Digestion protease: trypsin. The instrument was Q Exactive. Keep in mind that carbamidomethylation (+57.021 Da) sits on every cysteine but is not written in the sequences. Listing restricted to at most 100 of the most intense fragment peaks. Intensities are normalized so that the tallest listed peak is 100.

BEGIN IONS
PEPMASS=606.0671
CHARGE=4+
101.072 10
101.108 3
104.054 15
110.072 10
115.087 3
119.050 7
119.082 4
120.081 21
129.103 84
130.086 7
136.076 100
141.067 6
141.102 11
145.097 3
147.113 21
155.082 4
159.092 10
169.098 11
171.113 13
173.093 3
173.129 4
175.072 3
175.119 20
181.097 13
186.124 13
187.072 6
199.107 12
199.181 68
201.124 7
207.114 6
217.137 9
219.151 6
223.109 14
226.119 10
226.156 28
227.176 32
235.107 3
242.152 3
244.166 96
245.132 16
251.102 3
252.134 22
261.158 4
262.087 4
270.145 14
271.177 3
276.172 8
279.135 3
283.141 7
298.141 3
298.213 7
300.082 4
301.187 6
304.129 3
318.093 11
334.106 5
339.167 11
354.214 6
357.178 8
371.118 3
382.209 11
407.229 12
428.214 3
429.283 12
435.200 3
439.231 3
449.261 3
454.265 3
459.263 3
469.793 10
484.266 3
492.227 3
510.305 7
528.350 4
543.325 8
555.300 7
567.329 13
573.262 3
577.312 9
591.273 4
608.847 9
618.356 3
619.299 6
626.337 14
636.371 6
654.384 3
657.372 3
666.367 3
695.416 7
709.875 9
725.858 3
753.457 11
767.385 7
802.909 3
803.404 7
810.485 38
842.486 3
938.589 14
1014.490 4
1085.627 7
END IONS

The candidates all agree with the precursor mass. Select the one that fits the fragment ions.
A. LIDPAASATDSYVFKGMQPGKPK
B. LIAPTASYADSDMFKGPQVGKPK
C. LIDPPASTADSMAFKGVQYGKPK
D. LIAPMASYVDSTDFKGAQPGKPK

(B)
Matching the b and y ions to the spectrum gives 6 for A, 17 for B, 4 for C and 6 for D.

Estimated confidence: secure, 99%
Peaks accounted for:
147.113: y1 +K
244.166: y2 +P
429.283: y4 +GK
528.350: y5 +V
753.457: y7 +PQ
810.485: y8 +G
938.589: y9 +K
469.793: y9²⁺
543.325: y10²⁺ +F
608.847: y11²⁺ +M
666.367: y12²⁺ +D
709.875: y13²⁺ +S
767.385: y14²⁺ +D
802.909: y15²⁺ +A
227.176: b2 +LI
298.213: b3 +A
654.384: b7
129.103: y1-H2O
130.086: y1-NH3
226.156: y2-H2O
636.371: b7-H2O
199.181: a2
141.102: internal AP-CO
145.097: internal TA-CO
155.082: internal GP
169.098: internal AP
171.113: internal PT-CO
173.093: internal TA
181.097: internal PT-H2O
186.124: internal KG
187.072: internal AD
199.107: internal PT
207.114: internal YA-CO
223.109: internal SY-CO
226.119: internal PQ
235.107: internal YA
251.102: internal SY
252.134: internal APT-H2O
270.145: internal APT
276.172: internal FK
283.141: internal GPQ
300.082: internal DSD-H2O
318.093: internal DSD
334.106: internal SDM
357.178: internal PTAS
382.209: internal GPQV
510.305: internal PQVGK
101.072: imm(Q)
101.108: imm(K)
104.054: imm(M)
120.081: imm(F)
136.076: imm(Y)